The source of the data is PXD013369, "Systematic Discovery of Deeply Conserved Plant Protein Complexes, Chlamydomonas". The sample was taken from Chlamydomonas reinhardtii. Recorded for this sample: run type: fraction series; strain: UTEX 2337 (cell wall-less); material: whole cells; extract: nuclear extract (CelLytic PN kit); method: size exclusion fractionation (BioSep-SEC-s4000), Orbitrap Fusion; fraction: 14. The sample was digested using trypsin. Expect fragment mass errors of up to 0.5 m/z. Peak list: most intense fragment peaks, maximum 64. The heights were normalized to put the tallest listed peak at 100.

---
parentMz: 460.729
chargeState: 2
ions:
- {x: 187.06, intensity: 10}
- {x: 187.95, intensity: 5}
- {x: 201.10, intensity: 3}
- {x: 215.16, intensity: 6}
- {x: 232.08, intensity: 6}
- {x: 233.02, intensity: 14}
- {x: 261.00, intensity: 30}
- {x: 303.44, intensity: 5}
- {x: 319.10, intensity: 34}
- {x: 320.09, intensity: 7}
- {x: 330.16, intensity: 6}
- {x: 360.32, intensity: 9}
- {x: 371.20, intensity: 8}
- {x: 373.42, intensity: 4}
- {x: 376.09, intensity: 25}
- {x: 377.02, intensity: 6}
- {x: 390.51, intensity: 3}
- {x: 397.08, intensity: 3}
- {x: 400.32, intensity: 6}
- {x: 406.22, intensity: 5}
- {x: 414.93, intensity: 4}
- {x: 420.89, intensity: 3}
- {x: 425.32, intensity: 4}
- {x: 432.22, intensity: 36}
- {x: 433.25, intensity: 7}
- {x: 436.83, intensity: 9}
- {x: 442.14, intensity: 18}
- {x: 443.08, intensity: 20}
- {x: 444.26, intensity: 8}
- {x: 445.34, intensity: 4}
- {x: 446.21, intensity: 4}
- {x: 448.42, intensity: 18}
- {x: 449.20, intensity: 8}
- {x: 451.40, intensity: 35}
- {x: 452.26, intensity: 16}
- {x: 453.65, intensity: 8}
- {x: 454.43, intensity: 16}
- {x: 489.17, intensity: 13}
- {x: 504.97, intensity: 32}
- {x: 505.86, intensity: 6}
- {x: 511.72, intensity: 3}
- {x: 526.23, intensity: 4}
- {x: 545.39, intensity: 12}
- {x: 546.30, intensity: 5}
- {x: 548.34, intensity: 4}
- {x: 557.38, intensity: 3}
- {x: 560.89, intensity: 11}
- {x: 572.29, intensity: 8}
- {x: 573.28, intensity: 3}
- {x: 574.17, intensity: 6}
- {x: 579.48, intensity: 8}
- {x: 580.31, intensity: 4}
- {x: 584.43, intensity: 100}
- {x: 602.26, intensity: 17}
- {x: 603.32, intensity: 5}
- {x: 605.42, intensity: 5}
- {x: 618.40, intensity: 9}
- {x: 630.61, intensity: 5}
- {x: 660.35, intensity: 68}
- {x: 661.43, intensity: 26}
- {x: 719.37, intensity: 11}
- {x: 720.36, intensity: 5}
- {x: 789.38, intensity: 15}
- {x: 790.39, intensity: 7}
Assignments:
y2+ +GR 232.08
y3+ +S 319.10
y4+ +L 432.22
y5+ +L 545.39
y6+ +D 660.35
y7+ +E 789.38
b2+ +ME 261.00
b3+ +D 376.09
b4+ +L 489.17
b5+ +L 602.26
y2-NH3+ 215.16
a2+ 233.02
prec-H2O++ 451.40
b3+ M+1 377.02
y4+ M+1 433.25
y5+ M+1 546.30
b5+ M+1 603.32
y6+ M+1 661.43
y7+ M+1 790.39
Sequences that fit:
* MEDLLSGR (firm, 99%)
Elemental formula: C37H65N11O14S; Monoisotopic mass: 919.4433 Da; Bonds covered: 6 of 7